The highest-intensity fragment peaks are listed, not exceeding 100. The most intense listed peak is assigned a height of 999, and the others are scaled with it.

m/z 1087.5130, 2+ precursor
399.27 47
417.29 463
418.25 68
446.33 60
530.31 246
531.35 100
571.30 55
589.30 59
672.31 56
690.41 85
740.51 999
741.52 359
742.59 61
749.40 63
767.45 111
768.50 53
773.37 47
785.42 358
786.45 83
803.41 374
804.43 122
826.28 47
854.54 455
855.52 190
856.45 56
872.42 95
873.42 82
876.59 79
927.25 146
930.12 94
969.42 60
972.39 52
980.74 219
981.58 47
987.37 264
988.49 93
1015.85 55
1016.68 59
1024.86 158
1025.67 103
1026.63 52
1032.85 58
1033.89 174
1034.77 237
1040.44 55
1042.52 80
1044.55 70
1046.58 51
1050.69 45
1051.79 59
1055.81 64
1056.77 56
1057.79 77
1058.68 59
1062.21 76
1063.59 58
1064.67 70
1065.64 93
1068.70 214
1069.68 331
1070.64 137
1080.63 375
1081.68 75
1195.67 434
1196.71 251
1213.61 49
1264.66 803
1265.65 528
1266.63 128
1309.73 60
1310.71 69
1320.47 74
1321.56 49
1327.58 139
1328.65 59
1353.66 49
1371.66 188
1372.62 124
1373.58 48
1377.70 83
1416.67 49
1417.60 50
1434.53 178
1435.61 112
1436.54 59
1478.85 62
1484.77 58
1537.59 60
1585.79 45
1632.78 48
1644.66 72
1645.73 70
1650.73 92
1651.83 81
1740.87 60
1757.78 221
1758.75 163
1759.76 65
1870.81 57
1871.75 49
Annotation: none
Candidate peptides: unknown
Neutral mass: 2173.011 Da

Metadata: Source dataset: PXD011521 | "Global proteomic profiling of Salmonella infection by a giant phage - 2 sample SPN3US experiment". Proteolysis was carried out with trypsin. Instrument = LTQ Orbitrap Velos. Fragments were measured at unit resolution, so match them within 0.5 m/z.